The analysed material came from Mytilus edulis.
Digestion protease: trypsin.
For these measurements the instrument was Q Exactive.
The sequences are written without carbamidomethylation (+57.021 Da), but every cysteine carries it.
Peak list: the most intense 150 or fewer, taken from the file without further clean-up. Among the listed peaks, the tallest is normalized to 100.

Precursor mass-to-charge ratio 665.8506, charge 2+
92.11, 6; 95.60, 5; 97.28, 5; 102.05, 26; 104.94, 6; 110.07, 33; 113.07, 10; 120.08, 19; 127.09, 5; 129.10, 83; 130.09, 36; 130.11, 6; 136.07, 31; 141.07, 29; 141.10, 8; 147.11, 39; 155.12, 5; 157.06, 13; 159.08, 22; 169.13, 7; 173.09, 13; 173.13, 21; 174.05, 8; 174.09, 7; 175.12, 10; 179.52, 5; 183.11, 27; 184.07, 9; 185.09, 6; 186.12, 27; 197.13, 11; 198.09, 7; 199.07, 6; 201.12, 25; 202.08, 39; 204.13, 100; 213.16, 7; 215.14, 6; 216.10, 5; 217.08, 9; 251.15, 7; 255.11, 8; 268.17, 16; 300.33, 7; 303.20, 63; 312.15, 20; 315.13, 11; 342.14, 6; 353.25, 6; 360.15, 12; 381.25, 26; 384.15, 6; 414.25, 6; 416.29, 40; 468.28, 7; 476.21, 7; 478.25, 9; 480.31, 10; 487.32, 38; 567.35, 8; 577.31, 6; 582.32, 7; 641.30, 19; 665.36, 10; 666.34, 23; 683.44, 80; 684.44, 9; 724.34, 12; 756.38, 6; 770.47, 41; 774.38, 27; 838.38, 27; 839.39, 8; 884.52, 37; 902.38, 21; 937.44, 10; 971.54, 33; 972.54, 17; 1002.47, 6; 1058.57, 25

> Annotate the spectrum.
147.11 y1 +K, 204.13 y2 +G, 303.20 y3 +V, 416.29 y4 +L, 487.32 y5 +A, 683.44 y7 +PV, 770.47 y8 +S, 884.52 y9 +N, 971.54 y10 +S, 1058.57 y11 +S, 159.08 b2 +GT, 360.15 b4 +NS, 129.10 y1-H2O, 130.09 y1-NH3, 186.12 y2-H2O, 141.07 b2-H2O, 255.11 b3-H2O, 342.14 b4-H2O, 169.13 internal PV-CO, 174.09 internal NS-CO, 184.07 internal NS-H2O, 185.09 internal SP, 197.13 internal PV, 198.09 internal TN-H2O, 202.08 internal NS, 213.16 internal LV, 216.10 internal TN, 268.17 internal PVA, 381.25 internal PVAL, 130.11 y1-H2O isotope, 684.44 y7 isotope, 972.54 y10 isotope

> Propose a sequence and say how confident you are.
GTNSSNSPVALVGK
ID confidence: 0.99